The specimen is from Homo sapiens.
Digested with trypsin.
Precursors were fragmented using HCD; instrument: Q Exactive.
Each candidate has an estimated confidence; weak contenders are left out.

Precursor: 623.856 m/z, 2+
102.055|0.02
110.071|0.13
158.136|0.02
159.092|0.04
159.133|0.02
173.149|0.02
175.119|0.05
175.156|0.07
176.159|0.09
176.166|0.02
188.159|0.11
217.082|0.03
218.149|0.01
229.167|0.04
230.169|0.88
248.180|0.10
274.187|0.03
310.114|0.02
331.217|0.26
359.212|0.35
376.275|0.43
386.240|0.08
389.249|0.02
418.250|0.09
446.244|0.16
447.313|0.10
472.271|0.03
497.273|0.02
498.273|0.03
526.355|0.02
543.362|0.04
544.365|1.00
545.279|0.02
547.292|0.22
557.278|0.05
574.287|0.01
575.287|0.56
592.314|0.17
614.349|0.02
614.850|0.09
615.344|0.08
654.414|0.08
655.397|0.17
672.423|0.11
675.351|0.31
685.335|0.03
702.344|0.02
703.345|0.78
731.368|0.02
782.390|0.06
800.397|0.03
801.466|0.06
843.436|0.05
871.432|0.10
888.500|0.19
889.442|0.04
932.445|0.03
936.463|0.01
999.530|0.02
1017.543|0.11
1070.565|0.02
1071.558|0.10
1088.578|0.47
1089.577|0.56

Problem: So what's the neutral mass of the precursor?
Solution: 1245.697 Da, calculated as (m/z − 1.00728) × 2.

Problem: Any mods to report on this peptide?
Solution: Yes, modified as follows: a TMT 6/10/11-plex tag on the N-terminus and a TMT 6/10/11-plex tag on K7.

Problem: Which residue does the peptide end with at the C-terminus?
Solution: Lysine, i.e. K.

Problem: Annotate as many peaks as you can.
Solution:
- 376.275: y1
- 447.313: y2
- 544.365: y3
- 672.423: y4
- 801.466: y5
- 888.500: y6
- 359.212: b1
- 446.244: b2
- 575.287: b3
- 703.345: b4
- 800.397: b5
- 871.432: b6
- 526.355: y3-H2O
- 654.414: y4-H2O
- 655.397: y4-NH3
- 557.278: b3-H2O
- 685.335: b4-H2O
- 782.390: b5-H2O
- 331.217: a1
- 418.250: a2
- 547.292: a3
- 675.351: a4
- 843.436: a6
- 614.850: precursor-H2O++
- 615.344: precursor-NH3++
- 217.082: int SE
- 102.055: immonium E
- 230.169: tag ion

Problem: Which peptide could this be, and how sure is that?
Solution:
#1 (tmt)-ESEQPAK(tmt) (secure, 99%)

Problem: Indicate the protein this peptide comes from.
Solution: Nuclear pore complex protein Nup153 (NUP153, P49790), residues 1162 to 1168.

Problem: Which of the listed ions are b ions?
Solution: b1, b2, b3, b4, b5 and b6.

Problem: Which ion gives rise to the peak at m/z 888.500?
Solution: Ion: y6. m/z: 888.500. Corresponds to the last 6 residues (SEQPAK), charge 1+.